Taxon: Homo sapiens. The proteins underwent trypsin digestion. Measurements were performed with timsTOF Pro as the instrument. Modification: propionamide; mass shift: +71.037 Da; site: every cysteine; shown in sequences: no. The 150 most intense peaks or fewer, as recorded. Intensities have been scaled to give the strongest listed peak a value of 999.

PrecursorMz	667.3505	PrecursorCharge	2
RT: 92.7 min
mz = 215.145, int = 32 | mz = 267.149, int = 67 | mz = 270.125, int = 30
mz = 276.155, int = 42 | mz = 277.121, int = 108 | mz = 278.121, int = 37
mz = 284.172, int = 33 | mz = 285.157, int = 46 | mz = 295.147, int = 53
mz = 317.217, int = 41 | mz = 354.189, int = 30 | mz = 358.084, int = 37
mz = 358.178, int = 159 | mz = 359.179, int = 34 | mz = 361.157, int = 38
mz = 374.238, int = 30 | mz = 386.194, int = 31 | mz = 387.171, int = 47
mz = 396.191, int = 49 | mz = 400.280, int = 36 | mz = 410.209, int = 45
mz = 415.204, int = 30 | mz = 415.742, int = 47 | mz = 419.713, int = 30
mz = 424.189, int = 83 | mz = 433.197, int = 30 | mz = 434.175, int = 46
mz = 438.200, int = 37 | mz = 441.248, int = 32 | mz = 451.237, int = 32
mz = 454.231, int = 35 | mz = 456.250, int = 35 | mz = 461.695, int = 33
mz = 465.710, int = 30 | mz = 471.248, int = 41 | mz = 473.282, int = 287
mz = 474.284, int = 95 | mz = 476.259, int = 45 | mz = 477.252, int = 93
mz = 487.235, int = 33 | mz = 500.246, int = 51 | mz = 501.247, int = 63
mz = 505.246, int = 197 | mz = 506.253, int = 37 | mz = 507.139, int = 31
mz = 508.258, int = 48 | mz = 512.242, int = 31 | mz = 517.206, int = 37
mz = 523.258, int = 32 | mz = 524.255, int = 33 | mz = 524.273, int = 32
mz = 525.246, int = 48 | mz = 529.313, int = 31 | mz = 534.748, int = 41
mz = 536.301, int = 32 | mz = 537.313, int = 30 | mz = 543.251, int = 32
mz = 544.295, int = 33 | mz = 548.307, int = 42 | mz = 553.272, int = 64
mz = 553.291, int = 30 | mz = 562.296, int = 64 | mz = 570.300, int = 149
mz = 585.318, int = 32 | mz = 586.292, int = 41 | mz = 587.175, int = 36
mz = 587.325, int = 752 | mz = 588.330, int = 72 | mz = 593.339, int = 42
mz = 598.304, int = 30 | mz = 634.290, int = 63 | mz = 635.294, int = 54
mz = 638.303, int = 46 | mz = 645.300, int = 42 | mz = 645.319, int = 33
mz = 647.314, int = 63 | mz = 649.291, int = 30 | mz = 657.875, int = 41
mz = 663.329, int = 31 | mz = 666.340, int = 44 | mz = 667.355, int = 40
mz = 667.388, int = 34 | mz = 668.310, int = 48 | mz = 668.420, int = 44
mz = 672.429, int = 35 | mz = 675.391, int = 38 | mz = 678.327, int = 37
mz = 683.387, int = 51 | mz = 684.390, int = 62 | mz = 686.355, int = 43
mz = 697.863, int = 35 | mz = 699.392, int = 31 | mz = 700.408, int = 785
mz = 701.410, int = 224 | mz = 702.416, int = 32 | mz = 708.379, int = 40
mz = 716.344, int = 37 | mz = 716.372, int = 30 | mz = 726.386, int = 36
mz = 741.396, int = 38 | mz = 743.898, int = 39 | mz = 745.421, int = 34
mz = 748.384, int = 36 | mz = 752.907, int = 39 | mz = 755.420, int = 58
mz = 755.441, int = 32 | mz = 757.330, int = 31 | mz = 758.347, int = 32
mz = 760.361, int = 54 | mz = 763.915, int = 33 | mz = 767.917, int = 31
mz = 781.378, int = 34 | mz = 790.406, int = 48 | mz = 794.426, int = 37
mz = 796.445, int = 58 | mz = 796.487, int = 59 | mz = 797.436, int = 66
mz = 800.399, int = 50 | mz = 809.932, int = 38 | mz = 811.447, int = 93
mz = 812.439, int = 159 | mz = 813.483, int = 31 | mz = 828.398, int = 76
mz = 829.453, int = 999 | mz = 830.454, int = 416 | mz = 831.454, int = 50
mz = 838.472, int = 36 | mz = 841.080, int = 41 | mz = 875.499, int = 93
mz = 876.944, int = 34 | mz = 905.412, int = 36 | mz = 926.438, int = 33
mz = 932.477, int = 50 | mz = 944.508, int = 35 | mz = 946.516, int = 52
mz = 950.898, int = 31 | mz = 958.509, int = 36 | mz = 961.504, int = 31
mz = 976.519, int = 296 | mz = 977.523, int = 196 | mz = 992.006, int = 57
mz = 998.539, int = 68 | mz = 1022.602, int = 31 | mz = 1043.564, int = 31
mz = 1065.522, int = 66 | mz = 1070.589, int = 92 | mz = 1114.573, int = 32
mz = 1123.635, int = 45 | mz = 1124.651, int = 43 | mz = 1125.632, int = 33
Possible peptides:
1. [Gln->pyro-Glu]-QVFFELNGQLR (near certain)
PTMs: cyclisation to pyroglutamate on the N-terminus | Bonds covered: 6 of 10 | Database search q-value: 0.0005 | Taxon: Homo sapiens | Order not shown by the fragments: Q1-V2, G8-R11
Fragment ions:
LNG internal	285.157
b3	358.178
b3 isotope	359.179
FFE internal	424.189
y4-NH3	456.250
y4	473.282
y4 isotope	474.284
a4	477.252
b4-H2O	487.235
b4	505.246
b4 isotope	506.253
VFFE internal	523.258
y9-H2O++	553.291
y9++	562.296
y5-NH3	570.300
y5	587.325
y5 isotope	588.330
b5	634.290
y6-NH3	683.387
y6	700.408
y6 isotope	701.410
y6 2nd isotope	702.416
y7-H2O	811.447
y7	829.453
y7 isotope	830.454
y7 2nd isotope	831.454
y8-H2O	958.509
y8	976.519
y8 isotope	977.523